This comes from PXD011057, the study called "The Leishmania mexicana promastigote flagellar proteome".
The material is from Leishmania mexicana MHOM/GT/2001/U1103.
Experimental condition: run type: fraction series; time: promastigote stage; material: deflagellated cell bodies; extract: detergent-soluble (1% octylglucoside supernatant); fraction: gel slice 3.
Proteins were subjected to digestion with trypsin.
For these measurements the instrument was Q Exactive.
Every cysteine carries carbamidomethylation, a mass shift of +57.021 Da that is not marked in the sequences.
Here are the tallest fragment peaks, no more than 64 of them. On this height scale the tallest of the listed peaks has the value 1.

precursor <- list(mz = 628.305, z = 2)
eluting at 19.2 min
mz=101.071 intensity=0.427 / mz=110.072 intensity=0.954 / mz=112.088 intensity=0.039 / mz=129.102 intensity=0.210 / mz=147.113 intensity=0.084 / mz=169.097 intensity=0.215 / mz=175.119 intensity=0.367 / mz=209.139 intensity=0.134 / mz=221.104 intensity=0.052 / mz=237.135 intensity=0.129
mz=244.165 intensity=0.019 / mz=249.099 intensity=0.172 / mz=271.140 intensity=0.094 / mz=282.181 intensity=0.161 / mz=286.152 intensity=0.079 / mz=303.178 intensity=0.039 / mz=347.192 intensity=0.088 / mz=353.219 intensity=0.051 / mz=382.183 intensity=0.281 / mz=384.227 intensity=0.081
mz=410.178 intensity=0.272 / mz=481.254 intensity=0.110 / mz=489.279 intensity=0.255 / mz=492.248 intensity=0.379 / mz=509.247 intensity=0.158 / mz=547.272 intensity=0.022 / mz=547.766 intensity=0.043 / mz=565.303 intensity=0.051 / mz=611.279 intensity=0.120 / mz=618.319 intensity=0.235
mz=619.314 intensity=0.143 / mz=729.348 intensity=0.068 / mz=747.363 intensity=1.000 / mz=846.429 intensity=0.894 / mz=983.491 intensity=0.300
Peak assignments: 175.119 (y1+ +R), 303.178 (y2+ +Q), 489.279 (y4+ +SV), 618.319 (y5+ +E), 747.363 (y6+ +E), 846.429 (y7+ +V), 983.491 (y8+ +H), 492.248 (y8++), 410.178 (b4+), 509.247 (b5+ +V), 286.152 (y2-NH3+), 729.348 (y6-H2O+), 547.272 (y9-H2O++), 547.766 (y9-NH3++), 382.183 (a4+), 481.254 (a5+), 209.139 (HV-CO internal), 237.135 (HV internal), 101.071 (imm. Q), 110.072 (imm. H), 112.088 (imm. R-NH3)
Candidate: GSQHVEESVQR - 99%
Calculated mass: 1254.5953 Da; Share of listed intensity explained: 80%; Backbone bonds with an ion: 7 of 10; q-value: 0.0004; Residues the ladder does not order: G1-Q3, S8-V9